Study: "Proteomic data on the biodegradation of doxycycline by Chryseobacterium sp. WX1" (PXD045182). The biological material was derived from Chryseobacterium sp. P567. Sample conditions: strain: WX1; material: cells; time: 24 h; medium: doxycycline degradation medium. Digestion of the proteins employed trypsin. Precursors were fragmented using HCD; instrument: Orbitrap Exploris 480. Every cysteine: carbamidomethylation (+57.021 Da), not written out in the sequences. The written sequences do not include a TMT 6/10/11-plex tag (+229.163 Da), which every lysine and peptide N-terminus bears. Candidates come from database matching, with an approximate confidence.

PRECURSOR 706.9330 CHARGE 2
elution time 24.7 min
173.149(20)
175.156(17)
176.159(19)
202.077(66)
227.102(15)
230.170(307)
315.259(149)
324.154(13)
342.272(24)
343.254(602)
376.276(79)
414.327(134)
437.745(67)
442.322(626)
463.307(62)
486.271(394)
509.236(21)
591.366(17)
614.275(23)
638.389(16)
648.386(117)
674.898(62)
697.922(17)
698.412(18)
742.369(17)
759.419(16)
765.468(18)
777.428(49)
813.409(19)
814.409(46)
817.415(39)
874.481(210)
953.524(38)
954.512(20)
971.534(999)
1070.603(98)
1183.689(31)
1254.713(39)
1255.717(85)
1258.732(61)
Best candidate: LVPPEGQSK
Assignment confidence: high
Mods: only the fixed ones; Molecular formula: C58[13C]8H111N13[15N]2O18; Theoretical neutral mass: 1411.8441 Da; Backbone bonds with an ion: 8 of 8; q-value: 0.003; Precursor neutral mass: 1411.851 Da
Ions assigned:
| m/z | ion |
|---|---|
| 227.10 | int PE |
| 230.17 | cleaved tag |
| 315.26 | a1 |
| 324.15 | int PPE |
| 343.25 | b1 |
| 376.28 | y1 |
| 414.33 | a2 |
| 437.75 | y6(2+) |
| 442.32 | b2 |
| 463.31 | y2 |
| 486.27 | y7(2+) |
| 509.24 | int PPEGQ |
| 591.37 | y3 |
| 648.39 | y4 |
| 697.92 | precursor-H2O(2+) |
| 698.41 | precursor-NH3(2+) |
| 759.42 | y5-H2O |
| 765.47 | b5 |
| 777.43 | y5 |
| 874.48 | y6 |
| 953.52 | y7-H2O |
| 954.51 | y7-NH3 |
| 971.53 | y7 |
| 1070.60 | y8 |